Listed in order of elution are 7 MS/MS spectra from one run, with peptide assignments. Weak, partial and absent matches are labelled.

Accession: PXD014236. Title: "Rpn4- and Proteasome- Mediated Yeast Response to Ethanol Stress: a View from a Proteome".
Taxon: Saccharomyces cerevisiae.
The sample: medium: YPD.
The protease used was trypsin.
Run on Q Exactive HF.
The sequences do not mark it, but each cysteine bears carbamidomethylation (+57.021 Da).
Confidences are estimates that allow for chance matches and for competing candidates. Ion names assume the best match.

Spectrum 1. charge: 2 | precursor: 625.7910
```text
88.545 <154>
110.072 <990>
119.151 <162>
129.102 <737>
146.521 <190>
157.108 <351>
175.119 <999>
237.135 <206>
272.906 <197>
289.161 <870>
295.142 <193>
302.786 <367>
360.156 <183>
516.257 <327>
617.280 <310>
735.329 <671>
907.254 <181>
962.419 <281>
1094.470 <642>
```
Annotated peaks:
175.119 → y1 +R
289.161 → y2 +N
735.329 → y6
1094.470 → y9 +PFD
516.257 → b4
962.419 → b8
157.108 → y1-H2O
237.135 → b2-NH3
617.280 → prec-NH3++
360.156 → internal-PFD
Peptide candidates:
#1 RPFDSETENR (0.90)

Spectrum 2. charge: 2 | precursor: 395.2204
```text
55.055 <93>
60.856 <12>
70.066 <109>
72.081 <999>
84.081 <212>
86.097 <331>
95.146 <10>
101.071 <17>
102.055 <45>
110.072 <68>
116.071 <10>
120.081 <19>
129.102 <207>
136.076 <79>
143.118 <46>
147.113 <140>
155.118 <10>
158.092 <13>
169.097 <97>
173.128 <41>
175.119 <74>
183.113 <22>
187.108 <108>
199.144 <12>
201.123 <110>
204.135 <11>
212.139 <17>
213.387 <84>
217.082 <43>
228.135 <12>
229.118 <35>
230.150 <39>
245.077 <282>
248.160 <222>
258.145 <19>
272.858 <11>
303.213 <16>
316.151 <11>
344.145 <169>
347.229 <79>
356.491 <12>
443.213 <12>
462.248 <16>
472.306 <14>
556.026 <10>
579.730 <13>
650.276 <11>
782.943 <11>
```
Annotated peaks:
147.113 → y1 +K
248.160 → y2 +T
347.229 → y3 +V
344.145 → b3 +VDE
443.213 → b4 +V
129.102 → y1-H2O
230.150 → y2-H2O
187.108 → a2
316.151 → a3
173.128 → internal-VT-CO
183.113 → internal-VT-H2O
199.144 → internal-VV
201.123 → internal-VT
217.082 → internal-DE-CO
229.118 → internal-EV
245.077 → internal-DE
72.081 → Imm-V
84.081 → Imm-K-NH3
102.055 → Imm-E
Peptide candidates:
#1 VDEVVTK (0.85)

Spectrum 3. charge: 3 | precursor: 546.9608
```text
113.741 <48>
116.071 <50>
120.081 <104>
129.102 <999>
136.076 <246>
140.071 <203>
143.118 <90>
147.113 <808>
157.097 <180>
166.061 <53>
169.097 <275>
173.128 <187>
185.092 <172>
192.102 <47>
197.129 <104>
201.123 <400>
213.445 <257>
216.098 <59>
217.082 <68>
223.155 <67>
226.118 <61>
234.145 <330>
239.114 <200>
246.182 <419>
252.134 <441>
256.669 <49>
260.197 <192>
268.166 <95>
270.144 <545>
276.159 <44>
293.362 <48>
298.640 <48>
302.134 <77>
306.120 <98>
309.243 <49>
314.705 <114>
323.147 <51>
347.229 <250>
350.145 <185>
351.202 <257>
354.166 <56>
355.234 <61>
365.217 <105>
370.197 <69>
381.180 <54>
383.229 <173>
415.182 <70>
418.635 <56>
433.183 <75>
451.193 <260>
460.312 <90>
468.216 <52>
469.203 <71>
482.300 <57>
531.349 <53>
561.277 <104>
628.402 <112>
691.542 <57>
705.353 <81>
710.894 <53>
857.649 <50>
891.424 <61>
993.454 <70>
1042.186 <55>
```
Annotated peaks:
147.113 → y1 +K
246.182 → y2 +V
460.312 → y4 +TI
531.349 → y5 +A
628.402 → y6 +P
314.705 → y6++
469.203 → b4
129.102 → y1-H2O
350.145 → b3-H2O
451.193 → b4-H2O
993.454 → b9-H2O
252.134 → internal-TPA-H2O
270.144 → internal-TPA
383.229 → internal-PATI
415.182 → internal-PSET
482.300 → internal-PATIV
Peptide candidates:
#1 ETHTKPSETPATIVK (0.90)

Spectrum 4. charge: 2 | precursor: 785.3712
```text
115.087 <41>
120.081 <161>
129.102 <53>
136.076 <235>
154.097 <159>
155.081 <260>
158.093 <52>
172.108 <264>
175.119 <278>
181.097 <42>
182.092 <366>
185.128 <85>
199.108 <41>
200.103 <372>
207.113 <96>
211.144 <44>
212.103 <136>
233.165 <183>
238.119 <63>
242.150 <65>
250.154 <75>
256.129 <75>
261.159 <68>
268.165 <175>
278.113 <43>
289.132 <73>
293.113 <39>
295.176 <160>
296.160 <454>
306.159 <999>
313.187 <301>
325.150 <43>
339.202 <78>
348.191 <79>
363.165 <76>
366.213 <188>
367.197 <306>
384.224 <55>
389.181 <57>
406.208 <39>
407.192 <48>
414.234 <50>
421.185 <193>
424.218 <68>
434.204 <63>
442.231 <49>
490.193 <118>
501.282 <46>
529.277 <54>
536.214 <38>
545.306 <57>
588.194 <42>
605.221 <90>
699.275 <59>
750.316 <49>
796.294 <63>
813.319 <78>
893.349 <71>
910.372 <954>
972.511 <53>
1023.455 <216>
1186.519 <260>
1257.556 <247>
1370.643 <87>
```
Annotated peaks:
1257.556 → y10
1370.643 → y11 +L
200.103 → b2 +QA
313.187 → b3 +L
129.102 → y1-H2O
182.092 → b2-H2O
295.176 → b3-H2O
296.160 → b3-NH3
172.108 → a2
348.191 → internal-ALY
120.081 → Imm-F
136.076 → Imm-Y
Peptide candidates:
#1 QALYNFEDCGKPK (0.60)

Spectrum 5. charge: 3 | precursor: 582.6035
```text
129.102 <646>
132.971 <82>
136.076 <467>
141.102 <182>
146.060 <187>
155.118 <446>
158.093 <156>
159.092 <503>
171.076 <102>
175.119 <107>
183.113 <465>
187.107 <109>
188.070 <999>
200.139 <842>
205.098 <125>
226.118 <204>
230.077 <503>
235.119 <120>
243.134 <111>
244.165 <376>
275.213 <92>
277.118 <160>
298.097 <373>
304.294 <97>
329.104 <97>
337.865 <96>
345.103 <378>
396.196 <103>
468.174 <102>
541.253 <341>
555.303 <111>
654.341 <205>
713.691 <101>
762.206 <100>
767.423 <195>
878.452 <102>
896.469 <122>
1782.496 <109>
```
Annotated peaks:
244.165 → y2 +PK
541.253 → y4 +CH
654.341 → y5 +L
767.423 → y6 +L
896.469 → y7 +E
129.102 → y1-H2O
878.452 → y7-H2O
200.139 → a2
345.103 → internal-NDD
Peptide candidates:
#1 NINDDMFELLCHPK (0.90)

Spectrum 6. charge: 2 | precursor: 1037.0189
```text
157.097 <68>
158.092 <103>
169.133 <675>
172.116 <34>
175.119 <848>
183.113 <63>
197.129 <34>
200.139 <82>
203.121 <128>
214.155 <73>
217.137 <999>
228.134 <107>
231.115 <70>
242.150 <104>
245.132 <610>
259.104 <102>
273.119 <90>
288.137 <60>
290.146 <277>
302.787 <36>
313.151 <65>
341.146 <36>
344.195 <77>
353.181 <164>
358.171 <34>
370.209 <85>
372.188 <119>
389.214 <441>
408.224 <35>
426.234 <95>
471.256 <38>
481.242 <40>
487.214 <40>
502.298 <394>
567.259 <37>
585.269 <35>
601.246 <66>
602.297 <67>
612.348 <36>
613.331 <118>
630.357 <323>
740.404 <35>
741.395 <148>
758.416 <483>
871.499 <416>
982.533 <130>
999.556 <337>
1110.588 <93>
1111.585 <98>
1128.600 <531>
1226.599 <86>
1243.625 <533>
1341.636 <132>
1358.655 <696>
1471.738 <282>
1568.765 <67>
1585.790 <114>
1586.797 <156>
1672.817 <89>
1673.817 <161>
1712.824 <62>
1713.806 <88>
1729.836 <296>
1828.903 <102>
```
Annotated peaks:
175.119 → y1 +R
290.146 → y2 +D
389.214 → y3 +V
502.298 → y4 +I
630.357 → y5 +Q
758.416 → y6 +Q
871.499 → y7 +L
999.556 → y8 +Q
1128.600 → y9 +E
1243.625 → y10 +D
1358.655 → y11 +D
1471.738 → y12 +L
1585.790 → y13 +N
1672.817 → y14 +S
1729.836 → y15 +G
1828.903 → y16 +V
245.132 → b2 +IM
602.297 → b6
158.092 → y1-NH3
273.119 → y2-NH3
372.188 → y3-NH3
612.348 → y5-H2O
613.331 → y5-NH3
740.404 → y6-H2O
741.395 → y6-NH3
982.533 → y8-NH3
1110.588 → y9-H2O
1226.599 → y10-NH3
1341.636 → y11-NH3
1568.765 → y13-NH3
585.269 → b6-NH3
217.137 → a2
157.097 → internal-VG
200.139 → internal-NL-CO
203.121 → internal-MV-CO
214.155 → internal-QL-CO
228.134 → internal-NL
231.115 → internal-MV
242.150 → internal-QL
259.104 → internal-GSN
288.137 → internal-MVG
358.171 → internal-VGSN
370.209 → internal-QLQ
1111.585 → y9-H2O iso1
1586.797 → y13 iso1
1673.817 → y14 iso1
Peptide candidates:
#1 IMVGSNLDDEQLQQIVDR (0.99)

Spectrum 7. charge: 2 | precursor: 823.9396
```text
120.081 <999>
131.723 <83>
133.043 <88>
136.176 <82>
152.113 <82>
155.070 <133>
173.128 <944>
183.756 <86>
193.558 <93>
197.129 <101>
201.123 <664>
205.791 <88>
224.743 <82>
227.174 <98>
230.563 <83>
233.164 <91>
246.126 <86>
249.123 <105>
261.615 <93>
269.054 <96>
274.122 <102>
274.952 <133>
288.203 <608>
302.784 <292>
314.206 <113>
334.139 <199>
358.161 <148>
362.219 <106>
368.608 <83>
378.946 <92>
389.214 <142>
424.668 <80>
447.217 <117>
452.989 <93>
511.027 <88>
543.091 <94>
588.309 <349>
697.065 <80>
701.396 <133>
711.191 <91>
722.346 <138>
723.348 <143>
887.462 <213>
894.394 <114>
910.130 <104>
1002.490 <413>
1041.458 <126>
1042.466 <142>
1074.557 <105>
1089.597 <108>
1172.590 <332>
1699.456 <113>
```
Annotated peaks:
288.203 → y2 +IR
588.309 → y5 +GQD
701.396 → y6 +L
1089.597 → y9 +FQI
201.123 → b2 +SI
314.206 → b3 +I
173.128 → a2
227.174 → internal-II
358.161 → internal-IED
120.081 → Imm-F
Peptide candidates:
#1 SIIEDFQILGQDIR (0.90)